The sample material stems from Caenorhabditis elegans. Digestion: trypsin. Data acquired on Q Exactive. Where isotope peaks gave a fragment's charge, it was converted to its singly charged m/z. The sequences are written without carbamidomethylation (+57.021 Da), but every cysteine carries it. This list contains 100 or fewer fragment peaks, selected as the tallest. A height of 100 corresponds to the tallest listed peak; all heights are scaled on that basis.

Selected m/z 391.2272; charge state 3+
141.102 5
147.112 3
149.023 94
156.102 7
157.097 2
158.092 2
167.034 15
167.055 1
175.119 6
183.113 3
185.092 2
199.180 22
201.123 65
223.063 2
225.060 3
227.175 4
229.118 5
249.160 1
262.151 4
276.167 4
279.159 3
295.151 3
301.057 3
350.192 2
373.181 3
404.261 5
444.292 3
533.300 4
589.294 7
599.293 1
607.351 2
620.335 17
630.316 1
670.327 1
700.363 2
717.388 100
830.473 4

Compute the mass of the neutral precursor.
By the relation M = (m/z − 1.00728) × 3, M is 1170.660 Da.

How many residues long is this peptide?
Number of residues: 10.

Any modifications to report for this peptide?
No, nothing to report.

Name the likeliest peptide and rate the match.
DIIIPSETRK [99%]

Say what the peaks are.
147.112 (y1+), 404.261 (y3+), 533.300 (y4+), 620.335 (y5+), 717.388 (y6+), 830.473 (y7+), 229.118 (b2+), 700.363 (y6-NH3+), 350.192 (y6-H2O++), 201.123 (a2+), 157.097 (int(PS-CO)), 185.092 (int(PS)), 199.180 (int(II-CO)), 227.175 (int(II))